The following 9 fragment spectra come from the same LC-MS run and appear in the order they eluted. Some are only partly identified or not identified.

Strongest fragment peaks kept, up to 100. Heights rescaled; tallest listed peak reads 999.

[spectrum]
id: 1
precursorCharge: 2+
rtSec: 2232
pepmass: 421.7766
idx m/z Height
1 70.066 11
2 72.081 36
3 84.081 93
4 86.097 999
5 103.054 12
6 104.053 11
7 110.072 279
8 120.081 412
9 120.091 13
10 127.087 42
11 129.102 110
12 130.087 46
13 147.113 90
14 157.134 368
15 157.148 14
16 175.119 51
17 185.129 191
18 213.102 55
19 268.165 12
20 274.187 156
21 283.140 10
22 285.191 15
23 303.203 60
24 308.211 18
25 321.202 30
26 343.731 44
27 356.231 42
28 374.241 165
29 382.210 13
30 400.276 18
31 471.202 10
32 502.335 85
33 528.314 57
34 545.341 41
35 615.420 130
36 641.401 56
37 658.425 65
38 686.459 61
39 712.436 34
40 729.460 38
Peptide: LALK[Carbamyl]AGVK (90%)
Chemical formula: C38H71N11O10
Measured neutral mass: 841.539 Da
Assignments: [(147.113, "y1"), (303.203, "y3"), (374.241, "y4"), (545.341, "y5"), (658.425, "y6"), (729.460, "y7"), (185.129, "b2"), (129.102, "y1-H2O"), (130.087, "y1-NH3"), (285.191, "y3-H2O"), (356.231, "y4-H2O"), (528.314, "y5-NH3"), (641.401, "y6-NH3"), (321.202, "y6-NH3++"), (712.436, "y7-NH3"), (157.134, "a2"), (72.081, "immonium V"), (84.081, "immonium K-NH3"), (86.097, "immonium L/I")]

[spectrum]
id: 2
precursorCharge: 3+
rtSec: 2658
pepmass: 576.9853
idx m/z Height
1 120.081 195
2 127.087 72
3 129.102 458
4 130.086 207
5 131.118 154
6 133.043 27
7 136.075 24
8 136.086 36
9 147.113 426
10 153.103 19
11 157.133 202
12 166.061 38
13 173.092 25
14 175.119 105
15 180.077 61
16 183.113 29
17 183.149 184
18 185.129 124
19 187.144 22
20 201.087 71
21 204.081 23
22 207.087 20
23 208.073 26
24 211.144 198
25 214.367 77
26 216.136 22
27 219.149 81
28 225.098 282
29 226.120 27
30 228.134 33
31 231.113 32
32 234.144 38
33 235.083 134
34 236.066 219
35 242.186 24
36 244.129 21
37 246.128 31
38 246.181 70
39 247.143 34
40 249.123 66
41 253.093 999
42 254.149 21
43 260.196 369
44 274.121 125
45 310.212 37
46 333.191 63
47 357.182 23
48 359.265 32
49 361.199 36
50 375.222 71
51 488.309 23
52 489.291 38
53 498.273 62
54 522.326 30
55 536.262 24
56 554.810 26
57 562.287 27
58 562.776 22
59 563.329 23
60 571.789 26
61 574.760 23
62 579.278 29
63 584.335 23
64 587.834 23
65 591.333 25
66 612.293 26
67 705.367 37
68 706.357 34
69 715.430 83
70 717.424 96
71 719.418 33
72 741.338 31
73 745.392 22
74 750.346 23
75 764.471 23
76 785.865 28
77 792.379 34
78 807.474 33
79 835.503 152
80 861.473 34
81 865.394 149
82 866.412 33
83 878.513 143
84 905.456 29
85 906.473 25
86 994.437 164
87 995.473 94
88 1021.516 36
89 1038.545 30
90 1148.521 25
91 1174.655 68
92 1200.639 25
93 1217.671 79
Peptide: DHPLVSGHK[Carbamyl]GAVLDIK (85%) or something unlisted (15%)
Chemical formula: C76H125N23O23
Protein: Coronin (DPMN_178952, A0A9D4EDQ1)
Measured neutral mass: 1727.934 Da
Assignments: [(147.113, "y1"), (260.196, "y2"), (375.222, "y3"), (488.309, "y4"), (715.430, "y7"), (584.335, "y11++"), (807.474, "y15++"), (253.093, "b2"), (706.357, "b7"), (536.262, "b10++"), (571.789, "b11++"), (129.102, "y1-H2O"), (130.086, "y1-NH3"), (242.186, "y2-H2O"), (235.083, "b2-H2O"), (562.776, "b11-H2O++"), (225.098, "a2"), (226.120, "int VSG-H2O"), (228.134, "int GAV"), (244.129, "int VSG"), (310.212, "int PLV")]

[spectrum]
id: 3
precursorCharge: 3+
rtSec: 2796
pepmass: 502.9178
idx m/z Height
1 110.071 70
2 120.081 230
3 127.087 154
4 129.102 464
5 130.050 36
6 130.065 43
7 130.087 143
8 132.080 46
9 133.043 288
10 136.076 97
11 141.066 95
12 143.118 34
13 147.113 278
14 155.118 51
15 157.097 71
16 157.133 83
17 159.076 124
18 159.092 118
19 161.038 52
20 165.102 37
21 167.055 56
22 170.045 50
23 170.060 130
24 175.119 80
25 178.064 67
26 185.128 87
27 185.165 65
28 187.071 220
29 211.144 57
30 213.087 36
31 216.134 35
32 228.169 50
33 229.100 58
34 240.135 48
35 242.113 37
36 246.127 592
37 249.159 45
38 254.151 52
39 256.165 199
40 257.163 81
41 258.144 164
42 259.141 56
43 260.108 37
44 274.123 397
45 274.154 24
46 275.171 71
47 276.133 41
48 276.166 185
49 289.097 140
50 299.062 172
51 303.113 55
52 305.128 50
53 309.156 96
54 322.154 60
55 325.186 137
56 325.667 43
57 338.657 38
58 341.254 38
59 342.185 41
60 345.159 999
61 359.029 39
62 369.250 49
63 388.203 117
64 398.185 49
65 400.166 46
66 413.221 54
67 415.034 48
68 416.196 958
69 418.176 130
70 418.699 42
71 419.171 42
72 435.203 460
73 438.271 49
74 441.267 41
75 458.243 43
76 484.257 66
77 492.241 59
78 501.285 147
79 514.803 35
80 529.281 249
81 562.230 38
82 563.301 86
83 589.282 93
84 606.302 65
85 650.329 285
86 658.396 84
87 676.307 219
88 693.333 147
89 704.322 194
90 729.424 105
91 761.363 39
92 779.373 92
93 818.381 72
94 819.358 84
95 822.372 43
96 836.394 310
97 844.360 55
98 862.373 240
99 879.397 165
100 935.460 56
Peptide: unassigned
Measured neutral mass: 1505.732 Da

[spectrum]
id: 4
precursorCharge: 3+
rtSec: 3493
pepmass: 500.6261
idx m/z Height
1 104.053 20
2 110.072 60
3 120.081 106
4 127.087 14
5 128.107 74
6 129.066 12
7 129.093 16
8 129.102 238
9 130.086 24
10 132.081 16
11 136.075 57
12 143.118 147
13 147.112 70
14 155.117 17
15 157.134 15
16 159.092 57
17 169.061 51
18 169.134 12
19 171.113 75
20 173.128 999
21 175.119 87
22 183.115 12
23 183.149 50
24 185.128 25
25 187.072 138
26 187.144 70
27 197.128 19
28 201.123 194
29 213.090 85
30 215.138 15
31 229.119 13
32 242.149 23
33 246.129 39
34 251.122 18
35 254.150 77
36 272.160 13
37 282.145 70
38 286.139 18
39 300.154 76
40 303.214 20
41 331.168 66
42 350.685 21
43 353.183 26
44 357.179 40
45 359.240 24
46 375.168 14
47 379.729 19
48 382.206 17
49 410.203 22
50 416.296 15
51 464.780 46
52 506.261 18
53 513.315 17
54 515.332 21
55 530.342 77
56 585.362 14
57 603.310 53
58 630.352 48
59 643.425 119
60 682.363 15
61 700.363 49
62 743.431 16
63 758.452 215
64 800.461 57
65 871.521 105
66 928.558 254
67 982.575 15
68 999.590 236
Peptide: TVEGIAGLDINIRK with an M+1 precursor (99%)
Chemical formula: C65H115N19O21
Measured neutral mass: 1498.856 Da (M+1 peak)
Assignments: [(147.112, "y1"), (303.214, "y2"), (416.296, "y3"), (530.342, "y4"), (643.425, "y5"), (758.452, "y6"), (379.729, "y6++"), (928.558, "y8"), (464.780, "y8++"), (999.590, "y9"), (585.362, "y11++"), (201.123, "b2"), (129.102, "y1-H2O"), (130.086, "y1-NH3"), (513.315, "y4-NH3"), (982.575, "y9-NH3"), (183.115, "b2-H2O"), (173.128, "a2"), (129.066, "int AG"), (143.118, "int GI-CO"), (157.134, "int IA-CO"), (169.061, "int EG-H2O"), (171.113, "int GI"), (185.128, "int IA"), (187.072, "int EG"), (229.119, "int VE"), (242.149, "int GIA"), (282.145, "int EGI-H2O"), (286.139, "int VEG"), (300.154, "int EGI"), (357.179, "int AGLD")]

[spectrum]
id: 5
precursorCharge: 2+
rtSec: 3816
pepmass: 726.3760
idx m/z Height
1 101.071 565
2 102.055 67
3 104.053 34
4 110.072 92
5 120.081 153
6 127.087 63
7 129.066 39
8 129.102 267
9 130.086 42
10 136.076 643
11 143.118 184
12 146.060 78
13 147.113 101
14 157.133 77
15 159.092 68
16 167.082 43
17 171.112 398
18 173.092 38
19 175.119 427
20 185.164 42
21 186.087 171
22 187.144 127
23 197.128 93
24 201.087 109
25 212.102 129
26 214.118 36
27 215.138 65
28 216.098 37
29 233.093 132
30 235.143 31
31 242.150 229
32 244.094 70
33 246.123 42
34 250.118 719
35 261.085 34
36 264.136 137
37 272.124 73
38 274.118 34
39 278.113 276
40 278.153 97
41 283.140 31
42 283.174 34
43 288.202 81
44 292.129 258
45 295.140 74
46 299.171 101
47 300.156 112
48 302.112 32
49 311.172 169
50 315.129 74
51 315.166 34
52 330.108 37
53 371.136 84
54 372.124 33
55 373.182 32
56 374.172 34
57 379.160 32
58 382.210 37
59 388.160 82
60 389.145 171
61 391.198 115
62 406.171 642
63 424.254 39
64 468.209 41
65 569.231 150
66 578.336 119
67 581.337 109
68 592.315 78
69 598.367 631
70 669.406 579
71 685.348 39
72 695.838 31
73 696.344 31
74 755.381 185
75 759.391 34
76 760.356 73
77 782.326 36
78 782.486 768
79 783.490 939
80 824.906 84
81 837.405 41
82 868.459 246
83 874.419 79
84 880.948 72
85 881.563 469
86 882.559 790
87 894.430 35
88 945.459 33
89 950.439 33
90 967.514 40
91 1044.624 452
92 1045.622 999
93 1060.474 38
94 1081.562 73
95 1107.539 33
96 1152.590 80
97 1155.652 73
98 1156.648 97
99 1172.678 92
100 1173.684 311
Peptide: VAEANVLYNTVMK (90%)
Chemical formula: C64H106N16O20S
Protein: Signal recognition particle subunit SRP72 (DPMN_163156, A0A9D4IUX8)
Measured neutral mass: 1450.737 Da
Assignments: [(147.113, "y1"), (278.153, "y2"), (592.315, "y5"), (755.381, "y6"), (868.459, "y7"), (967.514, "y8"), (1081.562, "y9"), (1152.590, "y10"), (171.112, "b2"), (300.156, "b3"), (129.102, "y1-H2O"), (130.086, "y1-NH3"), (468.209, "b5-NH3"), (143.118, "a2"), (102.055, "immonium E"), (104.053, "immonium M"), (136.076, "immonium Y")]

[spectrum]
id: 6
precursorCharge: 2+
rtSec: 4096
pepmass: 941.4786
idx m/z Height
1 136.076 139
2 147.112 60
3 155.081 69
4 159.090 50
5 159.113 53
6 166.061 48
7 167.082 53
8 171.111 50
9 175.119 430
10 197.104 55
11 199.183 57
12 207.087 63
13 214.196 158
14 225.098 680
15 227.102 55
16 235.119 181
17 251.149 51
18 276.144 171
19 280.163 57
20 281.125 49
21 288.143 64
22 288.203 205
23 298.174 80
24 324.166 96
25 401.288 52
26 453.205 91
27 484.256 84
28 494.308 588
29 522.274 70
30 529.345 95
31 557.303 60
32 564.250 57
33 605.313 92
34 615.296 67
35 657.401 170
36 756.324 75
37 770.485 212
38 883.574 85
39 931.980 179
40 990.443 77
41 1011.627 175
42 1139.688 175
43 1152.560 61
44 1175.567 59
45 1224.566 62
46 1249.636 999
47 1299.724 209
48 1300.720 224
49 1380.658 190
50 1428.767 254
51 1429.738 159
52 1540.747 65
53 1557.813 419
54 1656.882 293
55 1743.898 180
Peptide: HSVEEC[Carbamidomethyl]QQLLQQLIR with an M+1 precursor (90%)
Chemical formula: C79H133N25O26S
Protein: Tumor necrosis factor alpha-induced protein 8-like protein (DPMN_110394, A0A9D4QMV9)
Measured neutral mass: 1880.943 Da (M+1 peak)
Assignments: [(175.119, "y1"), (288.203, "y2"), (401.288, "y3"), (529.345, "y4"), (657.401, "y5"), (770.485, "y6"), (883.574, "y7"), (1011.627, "y8"), (1139.688, "y9"), (1299.724, "y10"), (1428.767, "y11"), (1557.813, "y12"), (1656.882, "y13"), (1743.898, "y14"), (225.098, "b2"), (324.166, "b3"), (453.205, "b4"), (1224.566, "b10"), (207.087, "b2-H2O"), (564.250, "b5-H2O"), (197.104, "a2"), (931.980, "prec-H2O++"), (1300.720, "y10 isotope")]

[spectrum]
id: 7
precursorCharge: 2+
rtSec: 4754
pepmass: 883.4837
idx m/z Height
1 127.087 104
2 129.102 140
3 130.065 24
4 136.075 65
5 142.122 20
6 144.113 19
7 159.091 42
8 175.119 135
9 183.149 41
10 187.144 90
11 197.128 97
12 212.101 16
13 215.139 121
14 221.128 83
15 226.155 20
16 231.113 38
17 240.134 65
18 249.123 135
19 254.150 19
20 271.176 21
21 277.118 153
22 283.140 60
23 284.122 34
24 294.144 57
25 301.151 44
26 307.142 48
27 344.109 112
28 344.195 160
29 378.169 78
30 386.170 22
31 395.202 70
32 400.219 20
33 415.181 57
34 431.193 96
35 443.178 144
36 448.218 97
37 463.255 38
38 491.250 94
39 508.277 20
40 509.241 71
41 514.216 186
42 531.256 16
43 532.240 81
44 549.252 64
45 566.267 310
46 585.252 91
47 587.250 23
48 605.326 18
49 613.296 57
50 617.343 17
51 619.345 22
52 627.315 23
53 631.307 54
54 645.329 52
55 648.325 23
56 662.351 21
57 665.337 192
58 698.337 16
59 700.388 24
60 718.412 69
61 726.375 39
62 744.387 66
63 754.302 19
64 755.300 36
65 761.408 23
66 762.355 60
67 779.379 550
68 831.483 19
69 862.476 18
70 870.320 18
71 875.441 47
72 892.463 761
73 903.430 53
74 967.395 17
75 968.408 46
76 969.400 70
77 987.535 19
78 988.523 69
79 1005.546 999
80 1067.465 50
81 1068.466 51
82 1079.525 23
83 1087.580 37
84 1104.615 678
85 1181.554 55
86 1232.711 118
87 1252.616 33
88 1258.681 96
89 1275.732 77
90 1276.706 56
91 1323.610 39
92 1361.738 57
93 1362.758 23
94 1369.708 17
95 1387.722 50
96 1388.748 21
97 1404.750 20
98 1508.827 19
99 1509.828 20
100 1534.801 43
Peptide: not identified
Measured neutral mass: 1764.953 Da

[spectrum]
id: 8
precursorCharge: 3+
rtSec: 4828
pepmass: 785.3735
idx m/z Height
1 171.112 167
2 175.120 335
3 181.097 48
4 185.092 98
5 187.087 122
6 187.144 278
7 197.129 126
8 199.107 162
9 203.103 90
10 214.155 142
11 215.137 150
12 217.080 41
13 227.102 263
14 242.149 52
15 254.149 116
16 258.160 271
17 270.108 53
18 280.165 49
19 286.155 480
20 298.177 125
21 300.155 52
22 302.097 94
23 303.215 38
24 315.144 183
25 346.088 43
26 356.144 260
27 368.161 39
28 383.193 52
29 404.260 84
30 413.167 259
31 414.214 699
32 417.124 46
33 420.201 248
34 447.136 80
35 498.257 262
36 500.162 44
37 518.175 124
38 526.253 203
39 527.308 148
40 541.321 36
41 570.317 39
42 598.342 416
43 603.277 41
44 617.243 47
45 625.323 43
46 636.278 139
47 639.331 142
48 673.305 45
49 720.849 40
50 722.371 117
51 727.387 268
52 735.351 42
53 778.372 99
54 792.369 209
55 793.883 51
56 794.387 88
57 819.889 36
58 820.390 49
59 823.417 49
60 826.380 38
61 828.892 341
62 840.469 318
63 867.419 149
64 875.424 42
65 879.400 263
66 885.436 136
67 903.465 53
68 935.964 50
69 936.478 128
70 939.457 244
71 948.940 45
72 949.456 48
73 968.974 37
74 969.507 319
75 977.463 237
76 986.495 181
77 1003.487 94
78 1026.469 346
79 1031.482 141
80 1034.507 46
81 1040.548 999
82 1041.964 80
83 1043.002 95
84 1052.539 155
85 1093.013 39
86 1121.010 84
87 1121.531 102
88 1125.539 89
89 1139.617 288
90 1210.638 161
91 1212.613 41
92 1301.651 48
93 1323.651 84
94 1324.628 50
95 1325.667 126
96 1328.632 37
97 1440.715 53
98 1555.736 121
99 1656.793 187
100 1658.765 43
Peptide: not identified
Measured neutral mass: 2353.099 Da

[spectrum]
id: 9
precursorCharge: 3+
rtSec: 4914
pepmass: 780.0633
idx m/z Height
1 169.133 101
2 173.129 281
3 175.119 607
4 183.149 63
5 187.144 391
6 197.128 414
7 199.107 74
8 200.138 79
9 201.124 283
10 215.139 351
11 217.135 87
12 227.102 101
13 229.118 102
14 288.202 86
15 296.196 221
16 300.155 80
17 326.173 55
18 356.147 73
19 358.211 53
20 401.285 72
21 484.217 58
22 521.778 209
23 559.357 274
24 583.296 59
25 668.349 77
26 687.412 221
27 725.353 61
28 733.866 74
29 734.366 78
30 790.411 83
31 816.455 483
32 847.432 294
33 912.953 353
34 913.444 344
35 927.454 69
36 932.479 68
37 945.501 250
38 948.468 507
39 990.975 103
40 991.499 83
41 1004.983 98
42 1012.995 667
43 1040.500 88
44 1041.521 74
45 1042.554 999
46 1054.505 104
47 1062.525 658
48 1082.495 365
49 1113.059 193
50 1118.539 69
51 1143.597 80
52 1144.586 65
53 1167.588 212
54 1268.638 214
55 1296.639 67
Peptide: not identified
Measured neutral mass: 2337.168 Da

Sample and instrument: Species sampled: Dreissena polymorpha. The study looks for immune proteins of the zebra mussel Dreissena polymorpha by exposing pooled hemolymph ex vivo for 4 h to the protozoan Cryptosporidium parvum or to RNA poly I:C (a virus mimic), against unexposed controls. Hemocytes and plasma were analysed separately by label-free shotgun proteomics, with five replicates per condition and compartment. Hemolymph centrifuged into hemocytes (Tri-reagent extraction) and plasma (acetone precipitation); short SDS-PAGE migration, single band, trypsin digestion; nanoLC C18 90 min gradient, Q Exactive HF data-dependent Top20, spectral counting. Digestion: trypsin. The mass spectrometer was Q Exactive HF.